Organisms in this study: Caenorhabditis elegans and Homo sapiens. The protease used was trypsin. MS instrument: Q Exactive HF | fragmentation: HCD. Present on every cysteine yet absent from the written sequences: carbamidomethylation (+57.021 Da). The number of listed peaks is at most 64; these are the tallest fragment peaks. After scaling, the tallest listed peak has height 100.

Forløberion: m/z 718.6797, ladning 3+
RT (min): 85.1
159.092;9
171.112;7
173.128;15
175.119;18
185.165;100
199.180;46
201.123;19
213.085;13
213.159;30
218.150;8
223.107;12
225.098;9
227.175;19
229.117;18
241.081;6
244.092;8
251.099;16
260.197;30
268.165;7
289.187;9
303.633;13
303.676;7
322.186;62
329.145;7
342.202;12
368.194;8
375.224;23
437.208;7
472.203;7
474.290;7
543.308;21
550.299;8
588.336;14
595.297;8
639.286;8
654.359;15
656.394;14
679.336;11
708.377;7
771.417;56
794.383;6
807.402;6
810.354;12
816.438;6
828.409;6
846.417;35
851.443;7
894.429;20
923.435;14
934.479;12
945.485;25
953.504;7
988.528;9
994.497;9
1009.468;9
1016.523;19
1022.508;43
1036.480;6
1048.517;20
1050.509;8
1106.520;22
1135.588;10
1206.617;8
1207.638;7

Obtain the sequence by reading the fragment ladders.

Precursor m/z = 718.6797, charge = 3+, neutral mass = 2153.017 Da.

Reading from the C-terminal end, the y series starts at water plus a proton (19.018):
y1 175.119: +156.101 = R
y2 322.186: +147.067 = F
y3 437.208: +115.022 = D
y4 550.299: +113.091 = L/I
y5 679.336: +129.037 = E
y6 807.402: +128.066 = Q
y7 894.429: +87.027 = S
y8 1009.468: +115.039 = D
y9 1106.520: +97.052 = P
From the end of the y ladder to the whole peptide (MH+): 1047.50 = a gap of unknown composition

From a start of one proton (1.007), the b ions read from the N-terminal end:
b? 543.308: +542.301 = a gap of unknown composition
b? 656.394: +113.086 = L/I
b? 771.417: +115.023 = D
b? 934.479: +163.062 = Y
b? 1048.517: +114.038 = N

What the steps support is [542.301 Da]LDYNPDSQELDFR; they leave the rest open. L is written for L/I.

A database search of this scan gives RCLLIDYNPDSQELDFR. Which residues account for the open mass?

RC[+57.0215]LL accounts for the 542.301 gap (calc. 542.300).
The whole peptide comes to 2153.021 Da, against 2153.017 measured.

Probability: 0.99
Assignments: y1 175.119; y2 322.186; y3 437.208; y4 550.299; y5 679.336; y6 807.402; y7 894.429; y8 1009.468; y9 1106.520; b4 543.308; b5 656.394; b6 771.417; b7 934.479; b8 1048.517; int LID 342.202